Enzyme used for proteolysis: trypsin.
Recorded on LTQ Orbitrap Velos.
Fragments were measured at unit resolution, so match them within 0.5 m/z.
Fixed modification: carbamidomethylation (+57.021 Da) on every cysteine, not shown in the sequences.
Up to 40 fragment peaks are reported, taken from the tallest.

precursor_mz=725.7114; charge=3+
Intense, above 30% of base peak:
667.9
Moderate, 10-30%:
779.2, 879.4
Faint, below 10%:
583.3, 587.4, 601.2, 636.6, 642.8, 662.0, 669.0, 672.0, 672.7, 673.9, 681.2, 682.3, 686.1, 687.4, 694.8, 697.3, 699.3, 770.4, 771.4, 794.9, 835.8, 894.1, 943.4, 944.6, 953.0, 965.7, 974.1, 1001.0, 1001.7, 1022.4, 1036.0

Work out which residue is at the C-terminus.
Arginine (R).

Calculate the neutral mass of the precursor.
2174.112 Da. Working: subtract the proton mass 1.00728 from the m/z, then multiply by 3.

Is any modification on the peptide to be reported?
No.

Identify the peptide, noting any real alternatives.
- SSPFSIWVNGERIDALLDR (prob. 0.99)

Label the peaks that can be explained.
y11++ = 636.6, y12++ = 686.1, y13++ = 779.2, y14++ = 835.8, y15++ = 879.4, y17+++ = 667.9, b14++ = 794.9

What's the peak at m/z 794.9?
You are looking at b14++ at m/z 794.9, which corresponds to the first 14 residues (SSPFSIWVNGERID), charge 2+.